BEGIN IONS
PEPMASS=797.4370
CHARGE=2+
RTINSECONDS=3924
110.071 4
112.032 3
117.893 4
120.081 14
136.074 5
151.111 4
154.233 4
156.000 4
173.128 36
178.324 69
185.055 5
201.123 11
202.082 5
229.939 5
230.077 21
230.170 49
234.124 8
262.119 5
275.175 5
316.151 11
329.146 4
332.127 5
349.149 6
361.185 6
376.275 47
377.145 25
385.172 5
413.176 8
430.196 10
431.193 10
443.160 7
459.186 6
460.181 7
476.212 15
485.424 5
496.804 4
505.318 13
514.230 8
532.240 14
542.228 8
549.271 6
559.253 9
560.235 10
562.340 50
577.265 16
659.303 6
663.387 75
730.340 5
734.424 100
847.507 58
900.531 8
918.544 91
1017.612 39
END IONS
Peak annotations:
| m/z | ion |
|---|---|
| 376.275 | y1 +K(tmt) |
| 505.318 | y2 +E |
| 562.340 | y3 +G |
| 663.387 | y4 +T |
| 734.424 | y5 +A |
| 847.507 | y6 +L |
| 918.544 | y7 +A |
| 1017.612 | y8 +V |
| 201.123 | b2 +TV |
| 316.151 | b3 +D |
| 430.196 | b4 +N |
| 577.265 | b5 +F |
| 900.531 | y7-H2O |
| 559.253 | b5-H2O |
| 560.235 | b5-NH3 |
| 659.303 | b6-NH3 |
| 730.340 | b7-NH3 |
| 173.128 | a2 |
| 549.271 | a5 |
| 202.082 | DN-CO internal |
| 230.077 | DN internal |
| 234.124 | NF-CO internal |
| 262.119 | NF internal |
| 329.146 | VDN internal |
| 361.185 | NFV internal |
| 377.145 | DNF internal |
| 476.212 | VDNF internal |
| 120.081 | immonium F |
| 230.170 | cleaved tag |
Rank 1: TVDNFVALATGEK(tmt) (confidence 99%)
PTMs: a TMT 6/10/11-plex tag on K13
Molecular formula: C68[13C]4H117N16[15N]O23
Bond coverage: 11 of 12
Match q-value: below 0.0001
Protein: Peptidyl-prolyl cis-trans isomerase B (PPIB, P23284)
Protein positions: 72-84

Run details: Organism: Homo sapiens. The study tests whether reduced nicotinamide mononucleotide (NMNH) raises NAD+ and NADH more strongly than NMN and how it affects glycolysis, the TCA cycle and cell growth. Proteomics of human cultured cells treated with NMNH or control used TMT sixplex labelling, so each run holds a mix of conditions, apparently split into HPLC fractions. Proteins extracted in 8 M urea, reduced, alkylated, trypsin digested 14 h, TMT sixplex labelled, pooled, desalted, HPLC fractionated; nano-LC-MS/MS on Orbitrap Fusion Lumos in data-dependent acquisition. Recorded for this sample: material: cultured cells. The proteins were cleaved with trypsin. These are HCD spectra acquired on Orbitrap Fusion Lumos.